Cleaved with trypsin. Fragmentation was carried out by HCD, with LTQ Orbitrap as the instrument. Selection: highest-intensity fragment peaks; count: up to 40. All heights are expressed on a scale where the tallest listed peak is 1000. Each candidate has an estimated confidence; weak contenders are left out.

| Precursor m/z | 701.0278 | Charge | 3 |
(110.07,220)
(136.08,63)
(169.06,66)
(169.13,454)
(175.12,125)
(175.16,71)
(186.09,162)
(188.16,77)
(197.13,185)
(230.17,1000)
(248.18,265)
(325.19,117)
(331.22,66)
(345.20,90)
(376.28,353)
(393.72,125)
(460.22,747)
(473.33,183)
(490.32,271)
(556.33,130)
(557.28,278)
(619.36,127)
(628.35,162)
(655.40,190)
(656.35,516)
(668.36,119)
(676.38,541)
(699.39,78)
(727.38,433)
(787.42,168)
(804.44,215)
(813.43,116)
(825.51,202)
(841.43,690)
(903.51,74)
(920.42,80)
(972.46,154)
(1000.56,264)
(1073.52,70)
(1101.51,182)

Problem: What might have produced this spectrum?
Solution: (tmt)-DDPVANMEPVQGENK(tmt)
Confidence: almost certain
Close rivals: n/a

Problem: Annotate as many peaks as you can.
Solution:
169.13,int PV-CO
186.09,int AN
197.13,int PV
230.17,cleaved tag
325.19,int PVQ
345.20,b1
376.28,y1
393.72,y5-H2O++
460.22,b2
490.32,y2
557.28,b3
619.36,y3
628.35,a4
656.35,b4
676.38,y4
699.39,a5
727.38,b5
787.42,y5-NH3
804.44,y5
813.43,a6
841.43,b6
903.51,y6
972.46,b7
1000.56,y7
1073.52,a8
1101.51,b8

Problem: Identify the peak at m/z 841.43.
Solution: m/z 841.43 is b6: the first 6 residues (DDPVAN), charge 1+.

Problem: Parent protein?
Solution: Dynein axonemal assembly factor 10 (DNAAF10, Q96MX6), residues 150 to 164.

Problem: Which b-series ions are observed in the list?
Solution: b1, b2, b3, b4, b5, b6, b7 and b8.